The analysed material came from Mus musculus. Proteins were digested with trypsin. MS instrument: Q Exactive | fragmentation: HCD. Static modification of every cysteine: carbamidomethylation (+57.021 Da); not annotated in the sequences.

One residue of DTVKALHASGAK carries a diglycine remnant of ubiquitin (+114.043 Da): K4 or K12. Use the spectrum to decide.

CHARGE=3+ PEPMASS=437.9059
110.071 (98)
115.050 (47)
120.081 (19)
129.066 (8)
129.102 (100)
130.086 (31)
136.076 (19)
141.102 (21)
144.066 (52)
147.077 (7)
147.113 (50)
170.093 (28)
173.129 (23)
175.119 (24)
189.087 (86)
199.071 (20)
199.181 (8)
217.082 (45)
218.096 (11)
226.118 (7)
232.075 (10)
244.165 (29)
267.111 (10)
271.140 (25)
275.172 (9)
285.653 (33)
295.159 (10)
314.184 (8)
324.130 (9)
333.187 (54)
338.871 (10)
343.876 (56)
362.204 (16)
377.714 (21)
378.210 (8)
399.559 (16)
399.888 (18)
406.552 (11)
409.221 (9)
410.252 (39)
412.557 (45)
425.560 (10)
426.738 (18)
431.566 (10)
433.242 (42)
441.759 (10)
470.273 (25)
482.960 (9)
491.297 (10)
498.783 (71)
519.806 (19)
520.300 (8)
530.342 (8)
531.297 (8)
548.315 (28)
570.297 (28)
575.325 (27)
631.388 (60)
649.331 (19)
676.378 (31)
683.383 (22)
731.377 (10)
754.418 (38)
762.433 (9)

Answer: K4 (DTVK[GG]ALHASGAK). Looking at y1 at 147.113, y5 at 433.242 and y8 at 754.418, the match is with K4, not with K12.

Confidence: 99%
Annotated peaks: y1-H2O 129.102 | immonium H 110.071 | a2 189.087 | y9++ 498.783 | y7-H2O++ 333.187 | y1 147.113 | b2 217.082 | y5 433.242 | y8 754.418 | y6++ 285.653 | y1-NH3 130.086 | y6 570.297 | y10++ 548.315 | y7 683.383 | y8++ 377.714 | b2-H2O 199.071 | y4 362.204 | internal LHAS 409.221 | y3 275.172 | internal K[GG]A 314.184 | internal GA 129.066